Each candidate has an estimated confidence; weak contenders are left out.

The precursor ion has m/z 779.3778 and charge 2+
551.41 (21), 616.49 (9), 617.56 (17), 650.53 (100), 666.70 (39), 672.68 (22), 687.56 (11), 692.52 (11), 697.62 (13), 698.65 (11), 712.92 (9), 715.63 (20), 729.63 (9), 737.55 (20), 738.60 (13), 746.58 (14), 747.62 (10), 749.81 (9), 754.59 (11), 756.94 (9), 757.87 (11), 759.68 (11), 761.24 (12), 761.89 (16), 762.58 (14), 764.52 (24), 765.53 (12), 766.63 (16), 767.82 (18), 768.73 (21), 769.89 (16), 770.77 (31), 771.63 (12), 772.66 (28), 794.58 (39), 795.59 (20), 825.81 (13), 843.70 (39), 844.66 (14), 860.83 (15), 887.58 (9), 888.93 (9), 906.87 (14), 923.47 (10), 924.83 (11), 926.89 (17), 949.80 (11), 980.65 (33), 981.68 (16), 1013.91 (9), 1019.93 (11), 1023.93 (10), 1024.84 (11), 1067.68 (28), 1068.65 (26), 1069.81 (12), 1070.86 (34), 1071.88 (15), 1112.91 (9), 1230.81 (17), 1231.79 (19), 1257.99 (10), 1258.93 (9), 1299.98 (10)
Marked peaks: 551.41 (y5) | 737.55 (y6 +W) | 794.58 (y7 +G) | 980.65 (y8 +W) | 1067.68 (y9 +S) | 1230.81 (y10 +Y) | 672.68 (y11^2+ +I) | 764.52 (b6) | 746.58 (b6-18) | 770.77 (parent-18^2+) | 765.53 (b6 iso1) | 795.59 (y7 iso1) | 981.68 (y8 iso1)
Best match: LTIYSWGWGDFGR
Probability: 99%
Modified residues: none
Elemental formula: C75H100N18O19
Calculated monoisotopic mass: 1556.7412 Da
Error: -0.1 ppm
Bonds covered: 7 of 12
Residues whose order the peaks leave open: L1-T2, G9-R13

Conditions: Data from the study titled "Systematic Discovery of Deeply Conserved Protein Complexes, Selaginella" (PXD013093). The sample material stems from Selaginella moellendorffii. The sample: run type: fraction series; material: green tissue; extract: native protein extract, size exclusion chromatography; fraction: SEC fraction 20. Digestion: trypsin. The data come from Orbitrap Fusion Lumos. Fragment tolerance: 0.5 m/z.